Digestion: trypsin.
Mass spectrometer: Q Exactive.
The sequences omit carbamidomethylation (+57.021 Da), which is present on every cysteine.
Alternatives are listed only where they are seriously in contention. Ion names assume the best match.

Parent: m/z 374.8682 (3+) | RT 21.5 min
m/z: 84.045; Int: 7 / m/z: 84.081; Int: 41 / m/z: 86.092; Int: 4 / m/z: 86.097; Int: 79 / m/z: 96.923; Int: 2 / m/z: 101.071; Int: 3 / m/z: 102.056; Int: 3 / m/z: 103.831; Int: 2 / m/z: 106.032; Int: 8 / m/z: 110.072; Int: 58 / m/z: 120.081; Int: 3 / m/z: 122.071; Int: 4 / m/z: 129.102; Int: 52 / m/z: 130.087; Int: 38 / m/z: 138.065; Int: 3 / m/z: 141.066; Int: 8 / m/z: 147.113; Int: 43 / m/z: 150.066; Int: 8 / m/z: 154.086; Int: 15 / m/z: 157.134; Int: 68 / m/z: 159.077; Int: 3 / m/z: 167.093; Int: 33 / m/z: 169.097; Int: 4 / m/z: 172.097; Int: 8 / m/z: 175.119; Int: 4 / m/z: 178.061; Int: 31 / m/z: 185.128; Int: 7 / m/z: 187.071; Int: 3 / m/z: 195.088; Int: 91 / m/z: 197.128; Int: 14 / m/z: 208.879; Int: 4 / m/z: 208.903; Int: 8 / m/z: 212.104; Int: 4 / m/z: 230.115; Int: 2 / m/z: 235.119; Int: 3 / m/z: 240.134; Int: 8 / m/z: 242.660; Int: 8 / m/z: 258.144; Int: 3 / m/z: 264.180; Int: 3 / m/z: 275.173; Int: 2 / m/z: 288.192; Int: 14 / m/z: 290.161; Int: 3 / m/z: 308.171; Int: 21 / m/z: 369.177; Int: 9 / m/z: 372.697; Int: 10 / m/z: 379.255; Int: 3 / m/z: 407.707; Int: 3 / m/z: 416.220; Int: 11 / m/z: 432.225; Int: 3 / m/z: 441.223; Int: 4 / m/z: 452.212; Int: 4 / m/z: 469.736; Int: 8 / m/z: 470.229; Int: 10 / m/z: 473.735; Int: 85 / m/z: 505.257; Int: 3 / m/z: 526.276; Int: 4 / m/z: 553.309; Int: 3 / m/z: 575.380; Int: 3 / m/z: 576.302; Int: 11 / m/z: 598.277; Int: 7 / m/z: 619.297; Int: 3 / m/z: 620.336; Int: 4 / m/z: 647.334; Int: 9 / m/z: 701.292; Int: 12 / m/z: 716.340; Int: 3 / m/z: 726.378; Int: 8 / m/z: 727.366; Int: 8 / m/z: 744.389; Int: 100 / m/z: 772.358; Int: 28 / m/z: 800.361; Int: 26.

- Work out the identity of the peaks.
  147.11 is y1, 275.17 is y2, 505.26 is y4, 576.30 is y5, 647.33 is y6, 744.39 is y7, 372.70 is y7++, 441.22 is y8++, 469.74 is y9++, 526.28 is y10++, 185.13 is b2, 129.10 is y1-H2O, 130.09 is y1-NH3, 258.14 is y2-NH3, 726.38 is y7-H2O, 727.37 is y7-NH3, 432.23 is y8-H2O++, 157.13 is a2, 167.09 is int GH-CO, 169.10 is int PA, 195.09 is int GH, 212.10 is int TQ-H2O, 230.12 is int TQ, 235.12 is int HP, 240.13 is int PAA, 308.17 is int LGH, 369.18 is int PAAE, 598.28 is int PAAETQ, 84.05 is imm. E-H2O, 84.08 is imm. K-NH3, 86.10 is imm. L/I, 101.07 is imm. Q, 102.06 is imm. E, 110.07 is imm. H

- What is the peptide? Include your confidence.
  1. ALGHPAAETQK [confident, 99%]

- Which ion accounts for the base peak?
  The peak at m/z 744.389 is assigned to y7, which represents the last 7 residues (PAAETQK), charge 1+.

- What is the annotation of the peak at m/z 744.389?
  The annotation at m/z 744.389 is y7, which stands for the last 7 residues (PAAETQK), charge 1+.

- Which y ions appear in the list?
  y1, y2, y4, y5, y6, y7, y8, y9 and y10.

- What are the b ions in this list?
  b2.